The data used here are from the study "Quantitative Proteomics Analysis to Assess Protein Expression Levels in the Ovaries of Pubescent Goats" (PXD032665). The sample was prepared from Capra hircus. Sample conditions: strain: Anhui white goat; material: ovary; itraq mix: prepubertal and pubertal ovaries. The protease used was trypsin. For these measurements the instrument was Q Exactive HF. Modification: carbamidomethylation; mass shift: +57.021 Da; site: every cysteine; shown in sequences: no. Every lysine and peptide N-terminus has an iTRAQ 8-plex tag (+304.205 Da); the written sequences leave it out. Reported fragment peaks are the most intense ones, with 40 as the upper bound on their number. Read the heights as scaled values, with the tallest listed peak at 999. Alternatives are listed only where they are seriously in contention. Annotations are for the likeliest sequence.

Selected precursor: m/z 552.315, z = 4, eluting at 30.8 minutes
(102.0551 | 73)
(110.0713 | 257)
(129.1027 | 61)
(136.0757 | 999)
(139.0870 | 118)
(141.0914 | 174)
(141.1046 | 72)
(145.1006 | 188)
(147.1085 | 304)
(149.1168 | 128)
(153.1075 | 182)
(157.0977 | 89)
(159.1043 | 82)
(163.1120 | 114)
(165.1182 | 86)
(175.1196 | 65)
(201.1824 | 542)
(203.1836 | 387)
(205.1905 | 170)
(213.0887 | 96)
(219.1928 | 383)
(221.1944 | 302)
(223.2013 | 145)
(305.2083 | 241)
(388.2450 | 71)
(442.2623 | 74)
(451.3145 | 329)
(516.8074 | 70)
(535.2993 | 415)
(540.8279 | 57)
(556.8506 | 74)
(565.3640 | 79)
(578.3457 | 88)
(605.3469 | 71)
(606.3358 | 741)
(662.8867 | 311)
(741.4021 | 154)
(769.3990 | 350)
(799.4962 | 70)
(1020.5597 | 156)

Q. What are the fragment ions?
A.
ion	m/z
y1 +K	451.3145
y2 +N	565.3640
y4^2 +DK	556.8506
y6^2 +PD	662.8867
y6^3	442.2623
b2 +TE	535.2993
b3 +A	606.3358
b4 +Y	769.3990
y5-H2O^2	605.3469
a3	578.3457
a4	741.4021
imm. E	102.0551
imm. Y	136.0757

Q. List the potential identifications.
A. TEAYLPDDKNK [firm, 99%]